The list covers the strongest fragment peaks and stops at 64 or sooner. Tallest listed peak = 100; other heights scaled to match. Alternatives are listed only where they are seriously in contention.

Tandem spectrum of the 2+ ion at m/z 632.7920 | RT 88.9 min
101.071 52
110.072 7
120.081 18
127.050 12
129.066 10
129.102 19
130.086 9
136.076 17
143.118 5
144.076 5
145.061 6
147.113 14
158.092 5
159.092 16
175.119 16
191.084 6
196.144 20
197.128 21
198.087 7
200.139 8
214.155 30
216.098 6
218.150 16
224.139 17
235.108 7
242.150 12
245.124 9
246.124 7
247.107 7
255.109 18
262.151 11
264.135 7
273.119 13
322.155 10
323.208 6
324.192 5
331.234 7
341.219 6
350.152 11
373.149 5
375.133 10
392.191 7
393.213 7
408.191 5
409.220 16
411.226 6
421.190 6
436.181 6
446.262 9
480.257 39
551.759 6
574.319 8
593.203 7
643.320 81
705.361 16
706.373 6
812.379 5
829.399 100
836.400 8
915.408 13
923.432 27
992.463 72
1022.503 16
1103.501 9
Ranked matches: {"GSQYWYAFSR": 0.99}
Chemical formula: C60H77N15O16 | Mass error: +1.7 ppm | Intensity explained: 61% | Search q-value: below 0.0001
Peak annotations:
m/z 829.40: y_6
m/z 643.32: y_5
m/z 992.46: y_7
m/z 101.07: imm(Q)
m/z 480.26: y_4
m/z 120.08: imm(F)
m/z 255.11: b_3-H2O
m/z 136.08: imm(Y)
m/z 159.09: imm(W)
m/z 175.12: y_1
m/z 409.22: y_3
m/z 273.12: b_3
m/z 127.05: b_2-H2O
m/z 350.15: internal YW
m/z 262.15: y_2
m/z 322.16: internal YW-CO
m/z 245.12: a_3
m/z 1103.50: y_8-NH3
m/z 235.11: internal YA
m/z 392.19: y_3-NH3
m/z 198.09: internal SQ-H2O
m/z 216.10: internal SQ
m/z 421.19: internal WYA
m/z 145.06: b_2
m/z 551.76: y_8-H2O(2+)
m/z 436.18: b_4
m/z 812.38: y_6-NH3
m/z 158.09: y_1-NH3
m/z 408.19: a_4

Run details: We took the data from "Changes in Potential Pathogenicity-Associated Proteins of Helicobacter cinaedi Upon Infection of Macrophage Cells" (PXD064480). The sample material stems from Helicobacter cinaedi CCUG 18818 = ATCC BAA-847. Sample conditions: strain: ATCC BAA-847. Cleavage enzyme: trypsin. The mass spectrometer used for acquisition was Q Exactive HF.